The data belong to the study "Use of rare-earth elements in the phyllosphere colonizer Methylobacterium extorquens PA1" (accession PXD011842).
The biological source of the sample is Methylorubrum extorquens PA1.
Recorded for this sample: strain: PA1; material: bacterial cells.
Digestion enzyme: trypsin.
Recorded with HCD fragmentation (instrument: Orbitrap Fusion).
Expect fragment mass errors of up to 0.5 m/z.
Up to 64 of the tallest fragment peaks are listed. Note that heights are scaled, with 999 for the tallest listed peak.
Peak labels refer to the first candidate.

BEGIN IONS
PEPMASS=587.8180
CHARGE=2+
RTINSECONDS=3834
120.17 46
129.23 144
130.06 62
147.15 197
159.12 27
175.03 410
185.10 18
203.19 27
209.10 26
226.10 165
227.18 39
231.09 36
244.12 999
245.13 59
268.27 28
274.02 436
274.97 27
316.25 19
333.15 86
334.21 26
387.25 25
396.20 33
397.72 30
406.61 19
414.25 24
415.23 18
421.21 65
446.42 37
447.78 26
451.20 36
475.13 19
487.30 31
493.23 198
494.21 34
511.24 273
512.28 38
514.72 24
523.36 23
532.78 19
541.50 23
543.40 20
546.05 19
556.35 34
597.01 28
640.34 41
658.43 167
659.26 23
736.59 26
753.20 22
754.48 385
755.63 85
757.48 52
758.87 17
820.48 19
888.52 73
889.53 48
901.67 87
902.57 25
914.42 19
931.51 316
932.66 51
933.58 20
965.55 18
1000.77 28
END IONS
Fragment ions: 147.15: y1, 244.12: y2, 487.30: y4, 754.48: y7, 901.67: y8, 175.03: b1, 274.02: b2, 421.21: b3, 931.51: b8, 226.10: y2-H2O, 640.34: y6-NH3, 914.42: b8-NH3, 120.17: immonium F, 755.63: y7 13C, 902.57: y8 13C, 932.66: b8 13C
Possible identities:
1. (carb)-MVFPGIKDPK [85%]
Mods: carbamylation on the N-terminus | Elemental formula: C54H87N13O14S | Precursor mass error: -0.1 ppm | Bonds covered: 6 of 9 | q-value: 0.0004 | Measured neutral mass: 1173.621 Da | Order taken from the database: P4-I6, K7-D8